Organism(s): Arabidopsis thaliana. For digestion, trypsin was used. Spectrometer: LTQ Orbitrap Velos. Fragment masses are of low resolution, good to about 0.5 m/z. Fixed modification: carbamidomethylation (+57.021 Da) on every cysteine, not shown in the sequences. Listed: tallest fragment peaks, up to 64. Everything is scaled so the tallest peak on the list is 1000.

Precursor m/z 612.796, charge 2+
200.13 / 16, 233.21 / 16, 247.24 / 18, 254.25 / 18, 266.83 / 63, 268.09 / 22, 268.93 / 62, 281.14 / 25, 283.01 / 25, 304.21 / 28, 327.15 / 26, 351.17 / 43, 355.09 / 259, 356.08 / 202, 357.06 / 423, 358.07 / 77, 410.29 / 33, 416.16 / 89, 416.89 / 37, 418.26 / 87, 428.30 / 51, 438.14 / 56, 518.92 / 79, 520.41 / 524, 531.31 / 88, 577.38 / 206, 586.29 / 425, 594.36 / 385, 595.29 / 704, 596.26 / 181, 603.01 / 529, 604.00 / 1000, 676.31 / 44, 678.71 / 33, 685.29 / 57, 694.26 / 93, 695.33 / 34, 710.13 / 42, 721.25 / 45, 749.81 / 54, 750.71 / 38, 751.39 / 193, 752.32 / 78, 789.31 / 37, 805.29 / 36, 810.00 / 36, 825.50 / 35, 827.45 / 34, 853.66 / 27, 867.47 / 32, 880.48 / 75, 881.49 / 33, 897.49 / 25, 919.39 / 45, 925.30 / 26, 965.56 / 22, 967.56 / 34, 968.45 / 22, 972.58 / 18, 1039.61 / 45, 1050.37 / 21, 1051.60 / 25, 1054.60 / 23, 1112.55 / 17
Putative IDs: {"LGSSEGYLQDR": "99%"}
PTMs: none
Chemical formula: C51H81N15O20
Intensity explained: 25%
Precursor neutral mass: 1223.577 Da
Order taken from the database: L1-G2, G6-Y7, Q9-D10
Assignments: prec-H2O 2+ = 604.00, y6 = 751.39, b7 or y5 = 694.26, y4 = 531.31, y3 = 418.26, y6 13C = 752.32, y7 = 880.48, b8-H2O = 789.31, y8 = 967.56, y7 13C = 881.49, b4-H2O = 327.15, y9 = 1054.60, y8 13C = 968.45, b10 = 1050.37